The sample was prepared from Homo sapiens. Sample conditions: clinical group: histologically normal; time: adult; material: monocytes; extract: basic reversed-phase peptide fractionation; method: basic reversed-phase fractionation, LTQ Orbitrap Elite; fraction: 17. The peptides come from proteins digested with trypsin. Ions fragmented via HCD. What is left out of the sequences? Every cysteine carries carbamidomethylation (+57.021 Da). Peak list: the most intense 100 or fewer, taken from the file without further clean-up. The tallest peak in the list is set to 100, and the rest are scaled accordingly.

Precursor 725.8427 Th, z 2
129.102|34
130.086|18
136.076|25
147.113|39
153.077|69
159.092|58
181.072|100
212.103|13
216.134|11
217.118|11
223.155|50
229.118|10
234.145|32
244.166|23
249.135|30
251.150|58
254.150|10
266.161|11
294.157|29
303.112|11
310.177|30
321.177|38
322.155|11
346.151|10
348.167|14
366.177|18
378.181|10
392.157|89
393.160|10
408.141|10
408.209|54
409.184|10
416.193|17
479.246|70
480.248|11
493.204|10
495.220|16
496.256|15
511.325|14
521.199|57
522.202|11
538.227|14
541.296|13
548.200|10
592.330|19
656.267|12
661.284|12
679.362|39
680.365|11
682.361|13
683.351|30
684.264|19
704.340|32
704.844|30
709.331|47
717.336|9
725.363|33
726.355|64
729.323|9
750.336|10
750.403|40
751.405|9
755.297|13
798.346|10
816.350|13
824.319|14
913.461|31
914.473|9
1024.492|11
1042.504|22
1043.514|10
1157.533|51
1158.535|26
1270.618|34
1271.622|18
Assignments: 129.102 (y1-H2O); 130.086 (y1-NH3); 136.076 (immonium Y); 147.113 (y1); 153.077 (a1); 181.072 (b1); 216.134 (y2-H2O); 217.118 (y2-NH3); 229.118 (int LD); 234.145 (y2); 266.161 (a2); 294.157 (b2); 321.177 (y3); 408.141 (int DEY); 408.209 (y4); 409.184 (b3); 479.246 (y5); 480.248 (y5 isotope); 538.227 (b4); 592.330 (y6); 679.362 (y7); 680.365 (y7 isotope); 717.336 (p-NH3^2+); 750.403 (y8); 751.405 (y8 isotope); 913.461 (y9); 1024.492 (y10-H2O); 1042.504 (y10); 1043.514 (y10 isotope); 1157.533 (y11); 1158.535 (y11 isotope); 1270.618 (y12); 1271.622 (y12 isotope)
Best hit: [Carbamyl]-HLDEYASIASSSK
Chance of being right: 99%
Other candidates: none
Chemical formula: C61H95N17O24 | Theoretical neutral mass: 1449.6736 Da | Precursor mass error: -1.9 ppm | Explained intensity: 49% | Precursor neutral mass: 1449.671 Da | Order not shown by the fragments: none